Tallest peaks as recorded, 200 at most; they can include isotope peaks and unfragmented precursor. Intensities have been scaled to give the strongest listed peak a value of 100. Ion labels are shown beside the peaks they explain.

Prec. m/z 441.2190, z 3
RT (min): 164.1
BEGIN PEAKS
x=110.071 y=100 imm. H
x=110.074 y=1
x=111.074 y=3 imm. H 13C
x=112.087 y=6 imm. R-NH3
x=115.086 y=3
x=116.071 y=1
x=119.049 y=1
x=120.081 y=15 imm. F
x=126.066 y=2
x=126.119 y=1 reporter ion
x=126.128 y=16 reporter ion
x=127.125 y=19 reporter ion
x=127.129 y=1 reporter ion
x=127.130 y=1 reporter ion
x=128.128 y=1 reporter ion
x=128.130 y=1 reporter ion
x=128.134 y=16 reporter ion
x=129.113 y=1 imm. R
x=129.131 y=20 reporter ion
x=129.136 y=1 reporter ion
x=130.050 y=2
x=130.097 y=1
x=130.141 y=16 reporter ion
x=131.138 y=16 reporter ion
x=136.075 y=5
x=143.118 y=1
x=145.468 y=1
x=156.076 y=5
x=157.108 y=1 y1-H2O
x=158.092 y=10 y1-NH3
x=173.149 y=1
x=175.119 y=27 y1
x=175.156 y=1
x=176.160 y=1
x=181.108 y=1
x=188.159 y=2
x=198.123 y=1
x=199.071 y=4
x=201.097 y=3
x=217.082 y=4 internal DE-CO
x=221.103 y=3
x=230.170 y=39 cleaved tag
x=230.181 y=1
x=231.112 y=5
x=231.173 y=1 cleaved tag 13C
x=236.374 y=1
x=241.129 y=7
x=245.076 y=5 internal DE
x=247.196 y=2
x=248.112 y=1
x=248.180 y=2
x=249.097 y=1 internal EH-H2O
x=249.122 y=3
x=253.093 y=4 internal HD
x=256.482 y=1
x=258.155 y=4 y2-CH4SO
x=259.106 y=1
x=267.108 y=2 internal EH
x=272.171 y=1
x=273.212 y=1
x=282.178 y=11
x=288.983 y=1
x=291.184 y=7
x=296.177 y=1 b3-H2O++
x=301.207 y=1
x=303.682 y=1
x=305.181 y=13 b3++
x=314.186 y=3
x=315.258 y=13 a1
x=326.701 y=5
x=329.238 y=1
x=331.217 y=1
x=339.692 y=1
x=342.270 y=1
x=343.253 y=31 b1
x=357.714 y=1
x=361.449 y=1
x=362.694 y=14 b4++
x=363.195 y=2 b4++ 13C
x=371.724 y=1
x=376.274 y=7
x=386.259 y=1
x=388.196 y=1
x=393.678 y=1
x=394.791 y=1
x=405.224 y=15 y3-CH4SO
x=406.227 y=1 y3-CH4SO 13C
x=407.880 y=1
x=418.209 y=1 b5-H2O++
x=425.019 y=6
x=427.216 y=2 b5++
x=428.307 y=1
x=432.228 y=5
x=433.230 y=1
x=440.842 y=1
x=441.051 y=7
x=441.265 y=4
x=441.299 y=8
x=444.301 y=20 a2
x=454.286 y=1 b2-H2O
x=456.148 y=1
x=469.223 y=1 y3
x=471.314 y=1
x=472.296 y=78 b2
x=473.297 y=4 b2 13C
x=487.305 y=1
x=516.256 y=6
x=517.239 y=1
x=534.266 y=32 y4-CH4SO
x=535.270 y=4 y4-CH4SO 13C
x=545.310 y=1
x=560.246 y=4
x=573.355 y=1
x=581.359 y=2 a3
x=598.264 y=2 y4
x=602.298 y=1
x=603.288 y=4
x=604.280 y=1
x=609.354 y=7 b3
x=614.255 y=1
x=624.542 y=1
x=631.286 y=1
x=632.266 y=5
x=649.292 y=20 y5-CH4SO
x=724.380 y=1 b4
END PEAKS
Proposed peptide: [+229.1629]-LEHDEFM[+15.9949]R [almost certain]
Modified residues: a TMT 6/10/11-plex tag on the N-terminus and oxidation on M7
Monoisotopic mass: 1320.6335 Da
Error: +1.2 ppm
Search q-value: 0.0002
Organism: Chlamydomonas reinhardtii
Observed mass: 1320.635 Da

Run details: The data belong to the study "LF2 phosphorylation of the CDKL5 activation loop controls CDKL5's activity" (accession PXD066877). The sample analysed here came from Chlamydomonas reinhardtii. Sample conditions: method: TMT 6-plex, Q Exactive Plus. Digested with trypsin. Which fragmentation method? HCD.